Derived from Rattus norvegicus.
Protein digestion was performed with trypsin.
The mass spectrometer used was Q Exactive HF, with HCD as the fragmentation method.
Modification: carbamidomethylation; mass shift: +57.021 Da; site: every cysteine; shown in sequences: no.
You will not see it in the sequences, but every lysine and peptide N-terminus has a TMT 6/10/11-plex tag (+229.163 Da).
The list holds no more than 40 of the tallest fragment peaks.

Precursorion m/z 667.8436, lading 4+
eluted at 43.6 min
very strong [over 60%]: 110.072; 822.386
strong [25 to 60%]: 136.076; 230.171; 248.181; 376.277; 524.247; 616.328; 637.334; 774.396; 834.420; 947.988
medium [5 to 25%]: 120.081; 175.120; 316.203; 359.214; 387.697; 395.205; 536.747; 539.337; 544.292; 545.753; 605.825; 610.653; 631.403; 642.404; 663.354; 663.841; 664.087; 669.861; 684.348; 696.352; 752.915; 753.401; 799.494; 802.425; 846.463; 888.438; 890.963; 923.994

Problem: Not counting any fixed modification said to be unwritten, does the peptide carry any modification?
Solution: No modification to report.

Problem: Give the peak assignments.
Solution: 822.386 [b5] | 110.072 [H immonium] | 524.247 [y4] | 637.334 [y5] | 136.076 [Y immonium] | 230.171 [intact tag] | 616.328 [y13+++] | 834.420 [b10++] | 947.988 [b12++] | 774.396 [y6] | 395.205 [y3] | 387.697 [y6++] | 175.120 [y1] | 544.292 [b3] | 923.994 [y13++] | 120.081 [F immonium] | 846.463 [int(PFKED)] | 888.438 [y7] | 359.214 [b1] | 890.963 [b11++]

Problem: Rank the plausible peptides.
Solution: EQGYDPFKEDLNHLEGYR - very high

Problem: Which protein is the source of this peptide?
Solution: Nudix hydrolase 15 (Nudt15, A0ABK0M5Z8), residues 171 to 188.

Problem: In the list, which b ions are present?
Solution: b1, b3, b5, b10, b11 and b12.